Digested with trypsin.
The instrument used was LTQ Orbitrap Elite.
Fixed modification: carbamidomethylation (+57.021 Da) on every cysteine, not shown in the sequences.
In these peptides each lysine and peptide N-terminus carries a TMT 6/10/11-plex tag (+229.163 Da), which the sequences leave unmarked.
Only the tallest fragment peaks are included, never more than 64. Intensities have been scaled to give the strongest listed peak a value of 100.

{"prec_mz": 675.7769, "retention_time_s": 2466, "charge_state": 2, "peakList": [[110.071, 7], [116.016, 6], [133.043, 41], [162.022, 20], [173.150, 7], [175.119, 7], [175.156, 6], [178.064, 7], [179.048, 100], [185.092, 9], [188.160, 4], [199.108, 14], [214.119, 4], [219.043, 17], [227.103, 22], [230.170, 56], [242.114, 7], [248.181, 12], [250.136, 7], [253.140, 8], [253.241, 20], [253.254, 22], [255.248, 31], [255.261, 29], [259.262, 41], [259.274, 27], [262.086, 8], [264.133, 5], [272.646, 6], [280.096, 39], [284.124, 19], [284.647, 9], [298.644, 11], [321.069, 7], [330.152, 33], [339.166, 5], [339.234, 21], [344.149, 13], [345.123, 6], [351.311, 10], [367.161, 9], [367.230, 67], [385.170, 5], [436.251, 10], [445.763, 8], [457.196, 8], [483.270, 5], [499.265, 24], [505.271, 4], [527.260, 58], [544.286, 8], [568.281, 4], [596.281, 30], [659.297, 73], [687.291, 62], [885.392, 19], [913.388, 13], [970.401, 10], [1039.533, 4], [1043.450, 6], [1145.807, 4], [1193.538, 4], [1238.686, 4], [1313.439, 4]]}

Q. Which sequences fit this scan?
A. HCCPEGTTC (secure, 99%)

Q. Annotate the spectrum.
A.
| m/z | ion |
|---|---|
| 110.071 | imm H |
| 133.043 | imm C(cam) |
| 179.048 | y1 |
| 199.108 | internal PE-28 |
| 227.103 | internal PE |
| 230.170 | tag ion |
| 262.086 | y2-18 |
| 280.096 | y2 |
| 284.124 | internal PEG |
| 321.069 | internal CC |
| 339.234 | a1 |
| 367.230 | b1 |
| 385.170 | internal PEGT |
| 457.196 | b5(2+) |
| 499.265 | a2 |
| 527.260 | b2 |
| 659.297 | a3 |
| 687.291 | b3 |
| 885.392 | a5 |
| 913.388 | b5 |
| 970.401 | b6 |

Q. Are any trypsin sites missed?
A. None present.

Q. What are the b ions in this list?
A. b1, b2, b3, b5 and b6.